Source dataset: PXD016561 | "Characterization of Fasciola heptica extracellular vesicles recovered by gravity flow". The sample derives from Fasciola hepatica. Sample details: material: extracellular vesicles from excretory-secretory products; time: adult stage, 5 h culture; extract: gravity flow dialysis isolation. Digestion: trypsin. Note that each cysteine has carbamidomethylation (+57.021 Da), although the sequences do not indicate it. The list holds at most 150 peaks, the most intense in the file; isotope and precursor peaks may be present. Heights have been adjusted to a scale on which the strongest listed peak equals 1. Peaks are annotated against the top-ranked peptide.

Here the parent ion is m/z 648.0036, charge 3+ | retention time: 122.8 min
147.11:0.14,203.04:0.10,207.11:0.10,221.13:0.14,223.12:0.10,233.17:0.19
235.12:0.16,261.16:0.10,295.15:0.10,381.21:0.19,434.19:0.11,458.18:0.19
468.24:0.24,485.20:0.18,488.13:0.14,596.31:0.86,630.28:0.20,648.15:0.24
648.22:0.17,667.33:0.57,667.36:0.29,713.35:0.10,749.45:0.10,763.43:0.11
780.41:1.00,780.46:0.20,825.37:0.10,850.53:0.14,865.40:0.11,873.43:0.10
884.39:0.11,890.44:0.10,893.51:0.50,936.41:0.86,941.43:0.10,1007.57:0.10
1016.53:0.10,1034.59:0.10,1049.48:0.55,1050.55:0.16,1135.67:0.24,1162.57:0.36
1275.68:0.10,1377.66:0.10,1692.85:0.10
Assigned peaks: y_1 = 147.11, y_3 = 381.21, y_4 = 468.24, y_5 = 596.31, y_6 = 667.33, y_7 = 780.41, y_8 = 893.51, b_2 = 261.16, b_8 = 936.41, b_9 = 1049.48, b_10 = 1162.57, b_11 = 1275.68
Possible peptides:
#1 LFASQEMELLIAQSFSK: near certain, 99%
Mods: none | Chemical formula: C88H140N20O27S | Monoisotopic mass: 1940.9918 Da | Error: -1.4 ppm | Explained intensity: 55% | Bond coverage: 9 of 16 | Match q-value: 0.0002 | From protein: Aspartate aminotransferase (D915_008000, A0A4E0RKR3) | Protein positions: 235-251 | Observed mass: 1940.989 Da | Residues the ladder does not order: L1-F2, A3-E8, F15-S16